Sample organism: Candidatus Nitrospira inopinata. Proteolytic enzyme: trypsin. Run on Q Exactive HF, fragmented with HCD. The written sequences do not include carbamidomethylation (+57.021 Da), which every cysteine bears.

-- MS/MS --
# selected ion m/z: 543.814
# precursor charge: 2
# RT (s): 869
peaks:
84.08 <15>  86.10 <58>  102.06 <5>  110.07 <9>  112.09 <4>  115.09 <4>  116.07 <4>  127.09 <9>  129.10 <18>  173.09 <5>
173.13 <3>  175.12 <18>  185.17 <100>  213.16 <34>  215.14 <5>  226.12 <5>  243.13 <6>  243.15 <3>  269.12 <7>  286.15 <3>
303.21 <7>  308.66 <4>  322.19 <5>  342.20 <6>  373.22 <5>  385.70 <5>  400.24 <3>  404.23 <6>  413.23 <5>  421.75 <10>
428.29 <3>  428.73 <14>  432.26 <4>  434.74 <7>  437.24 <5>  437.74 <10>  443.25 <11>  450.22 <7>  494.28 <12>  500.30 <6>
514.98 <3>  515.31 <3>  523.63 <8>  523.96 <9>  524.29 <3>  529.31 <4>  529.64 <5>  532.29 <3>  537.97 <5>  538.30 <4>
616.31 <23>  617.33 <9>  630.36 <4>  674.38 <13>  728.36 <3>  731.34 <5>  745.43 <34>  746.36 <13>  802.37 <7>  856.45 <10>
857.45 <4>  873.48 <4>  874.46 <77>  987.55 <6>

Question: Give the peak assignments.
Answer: 303.21 y2 +RK | 432.26 y3 +E | 674.38 y5 +EL | 745.43 y6 +A | 373.22 y6++ | 874.46 y7 +E | 437.74 y7++ | 987.55 y8 +I | 494.28 y8++ | 213.16 b2 +VI | 342.20 b3 +E | 129.10 y1-H2O | 856.45 y7-H2O | 857.45 y7-NH3 | 428.73 y7-H2O++ | 185.17 a2 | 215.14 internal-IE-CO | 243.13 internal-IE | 286.15 internal-ER | 84.08 immonium K-NH3 | 86.10 immonium L/I | 102.06 immonium E | 112.09 immonium R-NH3

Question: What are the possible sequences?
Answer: VIEAELERK 99%

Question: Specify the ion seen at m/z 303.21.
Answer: The annotation at m/z 303.21 is y2, which stands for the last 2 residues (RK), charge 1+.

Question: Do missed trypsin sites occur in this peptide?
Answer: 1 found, after R8.

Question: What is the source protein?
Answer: PepSY domain-containing protein (NITINOP_0742, A0A0S4KNZ7), residues 62 to 70.